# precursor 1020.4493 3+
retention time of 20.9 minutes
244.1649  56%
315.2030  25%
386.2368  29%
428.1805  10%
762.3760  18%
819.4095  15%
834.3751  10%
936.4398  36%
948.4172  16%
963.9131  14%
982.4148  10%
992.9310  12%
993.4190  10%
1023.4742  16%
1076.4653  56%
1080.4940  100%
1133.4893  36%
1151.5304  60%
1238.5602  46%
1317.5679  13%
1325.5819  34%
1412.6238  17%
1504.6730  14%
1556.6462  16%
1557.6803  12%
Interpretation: SKVAGGSC[Carbamidomethyl]SNGAGPSGEGSSSSAGSSSSASMAAPK (0.90)
Modifications: carbamidomethylation on C8
Monoisotopic mass: 3058.3204 Da
Share of listed intensity explained: 86%
Bond coverage: 16 of 34
Fragment matches:
244.1649	y2
315.2030	b3
386.2368	b4
762.3760	y8
834.3751	b9
936.4398	y10
948.4172	b10
963.9131	y22++
1023.4742	y11
1076.4653	b12
1080.4940	y12
1133.4893	b13
1151.5304	y13
1238.5602	y14
1317.5679	b15
1325.5819	y15
1412.6238	y16

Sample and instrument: Organism(s): Nasonia vitripennis. Peptides were generated by digestion with trypsin. The instrument in this experiment was Q Exactive HF.